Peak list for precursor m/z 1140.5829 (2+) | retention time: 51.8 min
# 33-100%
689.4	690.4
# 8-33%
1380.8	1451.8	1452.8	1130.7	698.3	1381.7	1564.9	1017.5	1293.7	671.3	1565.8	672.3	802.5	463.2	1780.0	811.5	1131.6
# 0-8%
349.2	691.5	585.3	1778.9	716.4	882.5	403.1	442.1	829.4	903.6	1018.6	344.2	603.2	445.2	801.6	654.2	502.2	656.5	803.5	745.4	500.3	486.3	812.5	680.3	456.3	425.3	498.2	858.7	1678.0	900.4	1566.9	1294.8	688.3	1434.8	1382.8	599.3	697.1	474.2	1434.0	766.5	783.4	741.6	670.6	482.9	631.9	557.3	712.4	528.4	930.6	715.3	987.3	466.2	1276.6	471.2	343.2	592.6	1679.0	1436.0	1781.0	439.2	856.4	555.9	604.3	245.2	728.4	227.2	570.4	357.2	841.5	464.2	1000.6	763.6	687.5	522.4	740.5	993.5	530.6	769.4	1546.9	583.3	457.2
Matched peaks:
349.2  y3 +TTK
463.2  y4 +N
689.4  y6 +PE
802.5  y7 +L
903.6  y8 +T
1017.5  y9 +N
1130.7  y10 +L
1293.7  y11 +Y
1380.8  y12 +S
1451.8  y13 +A
1564.9  y14 +L
1678.0  y15 +L
1778.9  y16 +T
403.1  b4
502.2  b5 +V
716.4  b7 +TL
829.4  b8 +L
900.4  b9 +A
445.2  y4-H2O
671.3  y6-H2O
1000.6  y9-NH3
1276.6  y11-NH3
1434.8  y13-NH3
1546.9  y14-H2O
585.3  b6-H2O
698.3  b7-H2O
811.5  b8-H2O
882.5  b9-H2O
474.2  a5
688.3  a7
464.2  y4 isotope
690.4  y6 isotope
803.5  y7 isotope
1018.6  y9 isotope
1294.8  y11 isotope
1381.7  y12 isotope
1452.8  y13 isotope
1565.8  y14 isotope
1679.0  y15 isotope
1780.0  y16 isotope
First choice: GTN(deam)EVTLLASYLNTLPENTTK - probable, 95%
Modifications: deamidation on N3
Chemical formula: C99H162N24O37
Explained intensity: 65%
Cleavages seen: 14 of 20
Protein's organism: Ruminiclostridium cellulolyticum
Measured neutral mass: 2279.151 Da
Order not fixed by the main ion series: G1-E4, P16-E17, T19-K21

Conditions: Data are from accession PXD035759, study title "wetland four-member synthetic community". The sample: organism: Ruminiclostridium cellulolyticum + Desulfovibrio vulgaris + Methanospirillum hungatei + Methanosaeta concilii; strain: H10 + Hildenborough + JF-1 + GP6; material: cells (quad-culture cell pellet); medium: modified VM medium with 10 g/L cellulose. Cleaved with trypsin. Recorded with HCD fragmentation (instrument: LTQ Orbitrap Elite). The fragment scans are low resolution (about ±0.5 m/z).